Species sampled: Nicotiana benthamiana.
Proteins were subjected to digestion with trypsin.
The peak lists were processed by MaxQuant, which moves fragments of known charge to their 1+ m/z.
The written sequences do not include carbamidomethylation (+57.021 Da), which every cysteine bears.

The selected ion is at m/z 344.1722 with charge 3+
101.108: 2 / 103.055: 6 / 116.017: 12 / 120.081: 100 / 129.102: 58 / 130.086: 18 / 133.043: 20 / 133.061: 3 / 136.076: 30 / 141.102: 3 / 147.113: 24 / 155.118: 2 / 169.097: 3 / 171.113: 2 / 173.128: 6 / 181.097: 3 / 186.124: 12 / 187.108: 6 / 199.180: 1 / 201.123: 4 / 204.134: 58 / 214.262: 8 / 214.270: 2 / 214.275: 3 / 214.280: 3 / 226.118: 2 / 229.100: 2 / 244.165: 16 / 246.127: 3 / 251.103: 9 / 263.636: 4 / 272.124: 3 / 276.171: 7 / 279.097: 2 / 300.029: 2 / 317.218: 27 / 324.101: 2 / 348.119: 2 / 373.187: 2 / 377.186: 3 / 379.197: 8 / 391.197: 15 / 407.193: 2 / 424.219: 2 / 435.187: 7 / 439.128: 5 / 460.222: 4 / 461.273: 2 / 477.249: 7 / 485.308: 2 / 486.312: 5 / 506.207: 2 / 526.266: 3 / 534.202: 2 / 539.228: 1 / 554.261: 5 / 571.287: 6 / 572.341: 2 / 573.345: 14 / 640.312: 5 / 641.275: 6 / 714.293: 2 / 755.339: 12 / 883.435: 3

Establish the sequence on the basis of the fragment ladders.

Precursor: m/z 344.1722; charge: 3+; neutral mass: 1029.495 Da.

Reading the y ions from the C-terminus, with water plus a proton (19.018) as the start:
y1 147.113: +128.095 = K
y2 204.134: +57.021 = G
y3 317.218: +113.084 = L/I
y4 477.249: +160.031 = C(+57.02)
y5 640.312: +163.063 = Y
y6 755.339: +115.027 = D
y7 883.435: +128.096 = K
From the last y ion to the intact peptide (MH+): 147.07 = F

b series, reading in from the N-terminus, initial value a proton (1.007):
b2 276.171: +275.164 = a gap, perhaps F + K
b3 391.197: +115.026 = D
b4 554.261: +163.064 = Y
b5 714.293: +160.032 = C(+57.02)
What remains between the final b ion and the whole peptide (MH+, less water)? 298.20 = residues left unassigned

So the match is FKDYCLGK, and its mass works out to 1029.495 Da. The ladders do not distinguish L from I.

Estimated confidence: confident
Annotated peaks: 147.113 y1 | 204.134 y2 | 317.218 y3 | 477.249 y4 | 640.312 y5 | 755.339 y6 | 883.435 y7 | 276.171 b2 | 391.197 b3 | 554.261 b4 | 714.293 b5 | 129.102 y1-H2O | 130.086 y1-NH3 | 186.124 y2-H2O | 187.108 y2-NH3 | 460.222 y4-NH3 | 373.187 b3-H2O | 526.266 a4 | 171.113 internal LG | 251.103 internal DY-CO | 279.097 internal DY | 324.101 internal YC | 407.193 internal KDY | 439.128 internal DYC | 101.108 immonium K | 120.081 immonium F | 133.043 immonium C(cam) | 136.076 immonium Y